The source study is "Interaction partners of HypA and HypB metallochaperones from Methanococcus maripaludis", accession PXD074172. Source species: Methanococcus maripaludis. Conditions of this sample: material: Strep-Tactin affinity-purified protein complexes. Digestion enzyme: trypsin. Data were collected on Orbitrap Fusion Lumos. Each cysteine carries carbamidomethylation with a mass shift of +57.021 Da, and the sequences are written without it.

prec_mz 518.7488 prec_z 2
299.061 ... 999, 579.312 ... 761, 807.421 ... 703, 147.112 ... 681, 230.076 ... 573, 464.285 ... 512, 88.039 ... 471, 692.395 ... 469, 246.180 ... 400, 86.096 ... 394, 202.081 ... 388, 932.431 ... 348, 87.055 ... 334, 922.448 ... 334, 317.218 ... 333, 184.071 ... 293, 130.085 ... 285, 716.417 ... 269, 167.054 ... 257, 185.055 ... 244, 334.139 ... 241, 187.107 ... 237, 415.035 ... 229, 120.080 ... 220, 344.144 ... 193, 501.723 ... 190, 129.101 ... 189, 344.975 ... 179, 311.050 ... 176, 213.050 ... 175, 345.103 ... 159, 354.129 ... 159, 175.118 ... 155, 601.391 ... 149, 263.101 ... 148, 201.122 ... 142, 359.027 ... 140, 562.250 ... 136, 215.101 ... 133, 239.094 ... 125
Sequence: NDDLDFAVK (0.99)
Chemical formula: C45H69N11O17 | Share of listed intensity explained: 64% | Backbone bonds with an ion: 8 of 8 | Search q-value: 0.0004 | Protein match: Replication protein A (rpa, Q6LYF9) | Species: Methanococcus maripaludis | Precursor neutral mass: 1035.483 Da | Order taken from the database: none
Matched peaks: 147.11 is y1 | 246.18 is y2 | 317.22 is y3 | 464.29 is y4 | 579.31 is y5 | 692.40 is y6 | 807.42 is y7 | 922.45 is y8 | 230.08 is b2 | 345.10 is b3 | 129.10 is y1-H2O | 130.09 is y1-NH3 | 213.05 is b2-NH3 | 87.06 is a1 | 202.08 is a2 | 263.10 is DF internal | 334.14 is DFA internal | 344.14 is DDL internal | 86.10 is imm(L/I) | 88.04 is imm(D) | 120.08 is imm(F)